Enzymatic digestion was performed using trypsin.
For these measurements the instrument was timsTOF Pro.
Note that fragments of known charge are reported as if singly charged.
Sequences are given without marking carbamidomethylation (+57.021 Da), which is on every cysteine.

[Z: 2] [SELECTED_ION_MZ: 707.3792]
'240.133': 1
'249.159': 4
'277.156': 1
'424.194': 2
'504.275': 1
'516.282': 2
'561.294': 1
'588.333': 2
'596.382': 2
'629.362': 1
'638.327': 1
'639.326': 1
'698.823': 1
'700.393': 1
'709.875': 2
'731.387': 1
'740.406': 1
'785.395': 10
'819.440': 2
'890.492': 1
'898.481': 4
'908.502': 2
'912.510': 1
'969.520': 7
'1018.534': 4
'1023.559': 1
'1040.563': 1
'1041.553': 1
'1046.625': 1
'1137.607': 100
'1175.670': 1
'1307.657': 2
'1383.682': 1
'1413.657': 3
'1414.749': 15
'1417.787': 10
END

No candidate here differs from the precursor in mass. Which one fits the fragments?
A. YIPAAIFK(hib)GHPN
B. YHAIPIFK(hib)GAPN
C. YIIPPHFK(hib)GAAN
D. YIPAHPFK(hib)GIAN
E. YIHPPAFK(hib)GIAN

Choose A, YIPAAIFK(hib)GHPN. Totals of matched b and y ions: 10 for A, 0 for B, 2 for C, 5 for D and 4 for E.

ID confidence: highly likely
Interpreted peaks: int. PAA 240.133; a2 249.159; b2 277.156; y4 424.194; b5 516.282; b6 629.362; y5 638.327; y6 785.395; y7 898.481; y8 969.520; y9 1040.563; y10 1137.607